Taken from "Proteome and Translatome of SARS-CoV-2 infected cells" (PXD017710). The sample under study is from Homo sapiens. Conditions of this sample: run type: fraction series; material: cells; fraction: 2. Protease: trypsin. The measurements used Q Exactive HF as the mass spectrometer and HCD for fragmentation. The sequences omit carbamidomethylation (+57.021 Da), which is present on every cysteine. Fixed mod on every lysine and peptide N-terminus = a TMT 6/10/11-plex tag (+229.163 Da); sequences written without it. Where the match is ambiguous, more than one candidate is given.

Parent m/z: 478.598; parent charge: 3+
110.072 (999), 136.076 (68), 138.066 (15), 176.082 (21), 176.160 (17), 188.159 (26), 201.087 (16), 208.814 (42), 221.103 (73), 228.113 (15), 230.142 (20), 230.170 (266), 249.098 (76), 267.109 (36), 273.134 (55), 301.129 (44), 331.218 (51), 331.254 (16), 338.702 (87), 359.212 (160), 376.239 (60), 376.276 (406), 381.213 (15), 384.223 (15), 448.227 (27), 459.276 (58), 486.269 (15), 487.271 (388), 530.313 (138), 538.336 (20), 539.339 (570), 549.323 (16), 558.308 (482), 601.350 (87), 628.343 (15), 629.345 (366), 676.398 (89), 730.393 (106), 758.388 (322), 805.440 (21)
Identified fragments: 376.276 y1, 539.339 y2, 676.398 y3, 338.702 y3++, 805.440 y4, 359.212 b1, 487.271 b2, 558.308 b3, 629.345 b4, 758.388 b5, 448.227 b6++, 331.218 a1, 459.276 a2, 530.313 a3, 601.350 a4, 730.393 a5, 201.087 int. AE, 249.098 int. EH-H2O, 267.109 int. EH, 273.134 int. HY-CO, 301.129 int. HY, 110.072 immonium H, 136.076 immonium Y, 230.170 tag ion
Best match: EQAAEHYK
Estimated confidence: secure, 99%
Modified residues: only the fixed ones
Molecular formula: C58[13C]8H102N14[15N]2O19
Intensity explained: 92%
Bonds covered: 7 of 7
Protein: Nuclear mitotic apparatus protein 1 (NUMA1, Q14980)
Protein positions: 1604-1611
Species: Homo sapiens
Observed mass: 1432.772 Da
Residues the ladder does not order: none